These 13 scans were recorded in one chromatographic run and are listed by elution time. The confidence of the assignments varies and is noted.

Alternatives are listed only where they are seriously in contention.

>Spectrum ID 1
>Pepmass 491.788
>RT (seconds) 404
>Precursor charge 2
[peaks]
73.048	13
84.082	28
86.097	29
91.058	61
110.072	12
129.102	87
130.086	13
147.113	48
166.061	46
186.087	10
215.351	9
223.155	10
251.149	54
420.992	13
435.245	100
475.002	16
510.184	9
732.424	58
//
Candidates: unassigned
Neutral mass: 981.561 Da

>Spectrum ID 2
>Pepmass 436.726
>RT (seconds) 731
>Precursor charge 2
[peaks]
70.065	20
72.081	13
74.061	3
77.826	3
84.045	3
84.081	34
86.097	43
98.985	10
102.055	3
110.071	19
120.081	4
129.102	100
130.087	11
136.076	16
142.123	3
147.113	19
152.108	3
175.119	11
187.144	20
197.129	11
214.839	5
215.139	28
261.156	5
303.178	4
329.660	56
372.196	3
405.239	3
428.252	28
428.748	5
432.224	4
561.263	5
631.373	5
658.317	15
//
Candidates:
1. LTPEEQR	fairly high, 90%
Molecular formula: C36H61N11O14
Taxon: Nasonia vitripennis
Neutral mass: 871.437 Da
Peak annotations: y1 (175.12), y2 (303.18), y3 (432.22), y4 (561.26), y5 (658.32), y5++ (329.66), b2 (215.14), b2-H2O (197.13), a2 (187.14), P immonium (70.07), T immonium (74.06), E-H2O immonium (84.05), L/I immonium (86.10), E immonium (102.06)

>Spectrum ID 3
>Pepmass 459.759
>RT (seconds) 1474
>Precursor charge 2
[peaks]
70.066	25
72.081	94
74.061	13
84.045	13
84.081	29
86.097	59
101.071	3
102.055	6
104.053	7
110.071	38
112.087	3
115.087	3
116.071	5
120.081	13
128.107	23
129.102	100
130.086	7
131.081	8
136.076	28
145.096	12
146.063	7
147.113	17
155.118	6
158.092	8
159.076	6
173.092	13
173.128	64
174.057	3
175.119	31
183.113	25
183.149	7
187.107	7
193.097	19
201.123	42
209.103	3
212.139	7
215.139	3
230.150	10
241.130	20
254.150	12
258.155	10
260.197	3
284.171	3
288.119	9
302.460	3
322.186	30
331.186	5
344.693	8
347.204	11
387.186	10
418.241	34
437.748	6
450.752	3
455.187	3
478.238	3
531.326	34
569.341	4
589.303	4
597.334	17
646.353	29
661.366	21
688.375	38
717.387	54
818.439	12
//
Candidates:
1. VTADIAATR selected as M+1	fairly high, 90%
Molecular formula: C38H68N12O14
Neutral mass: 917.503 Da (M+1 peak)
Peak annotations: y1 (175.12), y3 (347.20), y4 (418.24), y5 (531.33), y6 (646.35), y7 (717.39), y8 (818.44), b2 (201.12), b4 (387.19), y1-NH3 (158.09), y2-H2O (258.16), b2-H2O (183.11), b3-H2O (254.15), a2 (173.13), int TA-CO (145.10), int TA (173.09), int TAD (288.12), V immonium (72.08), T immonium (74.06), L/I immonium (86.10), R-NH3 immonium (112.09)

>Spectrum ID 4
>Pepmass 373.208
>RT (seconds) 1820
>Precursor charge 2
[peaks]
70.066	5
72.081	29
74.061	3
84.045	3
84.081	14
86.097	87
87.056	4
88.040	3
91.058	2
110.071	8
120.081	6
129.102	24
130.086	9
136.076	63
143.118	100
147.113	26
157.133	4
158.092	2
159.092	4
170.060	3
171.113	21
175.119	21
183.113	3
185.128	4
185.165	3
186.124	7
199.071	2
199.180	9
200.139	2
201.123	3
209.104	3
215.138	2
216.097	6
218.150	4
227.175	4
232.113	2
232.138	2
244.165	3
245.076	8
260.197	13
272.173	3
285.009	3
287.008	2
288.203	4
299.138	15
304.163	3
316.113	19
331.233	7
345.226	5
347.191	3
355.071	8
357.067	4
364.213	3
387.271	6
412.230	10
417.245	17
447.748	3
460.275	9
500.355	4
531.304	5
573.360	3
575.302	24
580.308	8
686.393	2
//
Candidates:
1. GLDEALK	fairly high, 85%
Molecular formula: C32H56N8O12
Taxon: Nasonia vitripennis
Neutral mass: 744.401 Da
Peak annotations: y1 (147.11), y2 (260.20), y3 (331.23), y4 (460.28), y5 (575.30), b2 (171.11), y1-H2O (129.10), y1-NH3 (130.09), a2 (143.12), int AL-CO (157.13), int AL (185.13), int DE (245.08), int DEA (316.11), E-H2O immonium (84.05), K-NH3 immonium (84.08), L/I immonium (86.10), D immonium (88.04)

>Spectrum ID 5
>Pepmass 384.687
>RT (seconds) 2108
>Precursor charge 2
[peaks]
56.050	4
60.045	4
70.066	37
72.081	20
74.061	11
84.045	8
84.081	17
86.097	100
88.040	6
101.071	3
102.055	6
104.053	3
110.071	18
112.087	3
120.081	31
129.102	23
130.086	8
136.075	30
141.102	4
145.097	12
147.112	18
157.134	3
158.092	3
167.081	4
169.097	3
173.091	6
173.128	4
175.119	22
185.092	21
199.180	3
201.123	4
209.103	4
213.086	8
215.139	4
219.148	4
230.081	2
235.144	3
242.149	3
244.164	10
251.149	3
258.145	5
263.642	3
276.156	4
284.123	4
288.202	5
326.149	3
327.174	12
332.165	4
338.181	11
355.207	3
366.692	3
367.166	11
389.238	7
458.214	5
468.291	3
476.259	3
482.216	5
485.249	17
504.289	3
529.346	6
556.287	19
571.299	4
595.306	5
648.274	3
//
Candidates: none found
Neutral mass: 767.359 Da

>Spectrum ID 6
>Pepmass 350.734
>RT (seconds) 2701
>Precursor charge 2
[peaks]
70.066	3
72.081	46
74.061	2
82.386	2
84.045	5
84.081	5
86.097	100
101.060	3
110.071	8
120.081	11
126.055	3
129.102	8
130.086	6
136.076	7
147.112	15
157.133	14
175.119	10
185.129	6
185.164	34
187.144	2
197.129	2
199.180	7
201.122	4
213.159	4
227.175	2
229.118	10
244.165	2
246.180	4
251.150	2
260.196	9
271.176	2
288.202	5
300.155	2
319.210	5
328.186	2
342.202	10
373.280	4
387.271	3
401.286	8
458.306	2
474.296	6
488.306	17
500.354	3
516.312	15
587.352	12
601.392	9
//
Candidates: no confident match
Neutral mass: 699.453 Da

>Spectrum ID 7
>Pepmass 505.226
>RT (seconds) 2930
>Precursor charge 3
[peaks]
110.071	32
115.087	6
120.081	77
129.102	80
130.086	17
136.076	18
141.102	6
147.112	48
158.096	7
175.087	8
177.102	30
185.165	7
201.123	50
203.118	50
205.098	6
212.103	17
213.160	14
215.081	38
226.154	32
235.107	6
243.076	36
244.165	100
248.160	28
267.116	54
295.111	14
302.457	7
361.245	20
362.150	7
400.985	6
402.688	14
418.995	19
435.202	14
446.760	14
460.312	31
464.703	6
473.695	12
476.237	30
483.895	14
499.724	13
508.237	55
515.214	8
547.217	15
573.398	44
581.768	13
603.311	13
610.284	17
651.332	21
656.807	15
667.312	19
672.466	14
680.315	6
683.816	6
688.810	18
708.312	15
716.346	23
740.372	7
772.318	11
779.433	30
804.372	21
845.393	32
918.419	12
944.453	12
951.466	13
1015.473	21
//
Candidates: unassigned
Neutral mass: 1512.656 Da

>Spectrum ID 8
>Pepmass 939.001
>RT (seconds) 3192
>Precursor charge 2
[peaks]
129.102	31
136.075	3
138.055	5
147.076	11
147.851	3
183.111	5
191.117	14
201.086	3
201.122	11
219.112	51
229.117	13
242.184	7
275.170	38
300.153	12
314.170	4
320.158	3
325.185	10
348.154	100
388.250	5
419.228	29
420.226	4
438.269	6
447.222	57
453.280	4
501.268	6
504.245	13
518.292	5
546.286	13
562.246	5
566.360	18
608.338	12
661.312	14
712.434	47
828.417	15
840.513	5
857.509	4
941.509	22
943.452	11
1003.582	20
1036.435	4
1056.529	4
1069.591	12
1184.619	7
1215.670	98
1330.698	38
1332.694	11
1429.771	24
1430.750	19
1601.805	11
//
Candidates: unassigned
Neutral mass: 1875.987 Da

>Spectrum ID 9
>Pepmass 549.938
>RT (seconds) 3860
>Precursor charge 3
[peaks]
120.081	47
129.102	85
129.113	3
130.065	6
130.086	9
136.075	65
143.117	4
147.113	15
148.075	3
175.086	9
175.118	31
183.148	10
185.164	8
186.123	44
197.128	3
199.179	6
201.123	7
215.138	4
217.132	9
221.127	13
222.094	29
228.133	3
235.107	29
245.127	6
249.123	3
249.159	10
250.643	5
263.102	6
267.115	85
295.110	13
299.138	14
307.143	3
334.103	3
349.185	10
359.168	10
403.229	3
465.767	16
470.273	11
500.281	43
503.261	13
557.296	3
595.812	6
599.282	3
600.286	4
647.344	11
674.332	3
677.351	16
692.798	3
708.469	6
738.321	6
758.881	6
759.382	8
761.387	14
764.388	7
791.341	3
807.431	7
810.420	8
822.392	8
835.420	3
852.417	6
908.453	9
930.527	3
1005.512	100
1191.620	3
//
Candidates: unassigned
Neutral mass: 1646.792 Da

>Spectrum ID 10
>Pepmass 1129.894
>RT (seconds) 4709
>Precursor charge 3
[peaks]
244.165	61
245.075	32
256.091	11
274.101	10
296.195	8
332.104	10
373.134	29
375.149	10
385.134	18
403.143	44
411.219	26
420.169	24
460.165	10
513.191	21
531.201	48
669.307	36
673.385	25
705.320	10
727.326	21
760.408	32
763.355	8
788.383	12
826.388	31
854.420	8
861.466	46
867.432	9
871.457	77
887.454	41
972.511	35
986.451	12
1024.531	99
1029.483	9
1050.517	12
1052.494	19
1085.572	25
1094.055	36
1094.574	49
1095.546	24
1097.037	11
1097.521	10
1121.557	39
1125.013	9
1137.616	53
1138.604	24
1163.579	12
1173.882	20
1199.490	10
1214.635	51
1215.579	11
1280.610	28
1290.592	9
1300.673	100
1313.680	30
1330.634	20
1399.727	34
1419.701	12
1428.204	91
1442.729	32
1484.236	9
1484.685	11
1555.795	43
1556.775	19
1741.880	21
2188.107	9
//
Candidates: unidentified
Neutral mass: 3386.660 Da

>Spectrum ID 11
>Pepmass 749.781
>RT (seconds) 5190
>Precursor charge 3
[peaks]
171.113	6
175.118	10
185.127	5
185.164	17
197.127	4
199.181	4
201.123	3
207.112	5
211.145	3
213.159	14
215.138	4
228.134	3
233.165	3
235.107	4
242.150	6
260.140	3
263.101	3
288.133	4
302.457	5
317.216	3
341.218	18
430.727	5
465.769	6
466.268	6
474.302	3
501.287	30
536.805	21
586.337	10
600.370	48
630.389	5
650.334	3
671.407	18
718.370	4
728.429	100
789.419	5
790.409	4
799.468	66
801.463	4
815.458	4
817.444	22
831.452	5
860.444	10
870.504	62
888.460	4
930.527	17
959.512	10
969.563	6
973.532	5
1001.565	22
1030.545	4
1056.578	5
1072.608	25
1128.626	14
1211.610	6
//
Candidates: unidentified
Neutral mass: 2246.321 Da

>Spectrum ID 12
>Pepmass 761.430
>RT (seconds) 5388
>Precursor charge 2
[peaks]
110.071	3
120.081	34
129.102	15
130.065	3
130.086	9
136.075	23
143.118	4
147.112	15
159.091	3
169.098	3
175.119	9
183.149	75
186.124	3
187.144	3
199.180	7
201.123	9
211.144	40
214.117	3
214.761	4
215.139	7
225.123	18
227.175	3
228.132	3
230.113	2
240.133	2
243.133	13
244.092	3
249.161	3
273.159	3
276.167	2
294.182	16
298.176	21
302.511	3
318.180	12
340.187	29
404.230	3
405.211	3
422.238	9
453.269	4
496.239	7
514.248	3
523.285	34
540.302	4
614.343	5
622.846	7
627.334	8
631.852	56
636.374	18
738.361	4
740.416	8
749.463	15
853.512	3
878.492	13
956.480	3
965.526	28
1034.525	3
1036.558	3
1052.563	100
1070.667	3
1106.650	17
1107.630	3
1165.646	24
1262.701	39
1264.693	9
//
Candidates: unidentified
Neutral mass: 1520.845 Da

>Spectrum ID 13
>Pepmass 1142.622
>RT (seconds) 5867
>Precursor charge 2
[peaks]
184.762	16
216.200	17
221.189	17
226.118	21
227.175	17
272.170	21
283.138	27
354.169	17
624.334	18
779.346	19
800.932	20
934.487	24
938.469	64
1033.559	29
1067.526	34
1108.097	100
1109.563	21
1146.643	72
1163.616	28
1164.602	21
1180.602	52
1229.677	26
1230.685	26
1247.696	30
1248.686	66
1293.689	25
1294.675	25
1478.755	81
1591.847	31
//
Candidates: no confident match
Neutral mass: 2283.229 Da

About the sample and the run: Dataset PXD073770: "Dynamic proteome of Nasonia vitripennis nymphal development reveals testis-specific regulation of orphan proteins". Biological source: Nasonia vitripennis. Proteins were proteolysed with trypsin. Which instrument? Q Exactive HF.